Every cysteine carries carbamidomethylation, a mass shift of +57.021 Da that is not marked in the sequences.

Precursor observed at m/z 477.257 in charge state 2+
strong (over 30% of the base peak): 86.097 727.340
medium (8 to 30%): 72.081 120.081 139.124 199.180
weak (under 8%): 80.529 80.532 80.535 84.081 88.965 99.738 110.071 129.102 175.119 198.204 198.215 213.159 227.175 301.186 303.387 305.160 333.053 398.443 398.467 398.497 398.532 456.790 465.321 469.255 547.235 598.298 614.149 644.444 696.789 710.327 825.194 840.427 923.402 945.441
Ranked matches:
1. LIEEFFR: 99%
Modifications: none | Calculated monoisotopic mass: 952.5018 Da | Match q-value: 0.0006 | Observed mass: 952.499 Da | Residues the ladder does not order: none
Ions assigned:
86.097	Imm-L/I
727.340	y5
199.180	a2
120.081	Imm-F
175.119	y1
840.427	y6
598.298	y4
469.255	y3
305.160	y2-NH3
227.175	b2

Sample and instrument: Sample: Schistosoma mansoni. Sample conditions: material: esophageal fragment of adult worm; time: adult, 45 days after mouse infection. Digestion of the proteins employed trypsin. For these measurements the instrument was Q Exactive HF.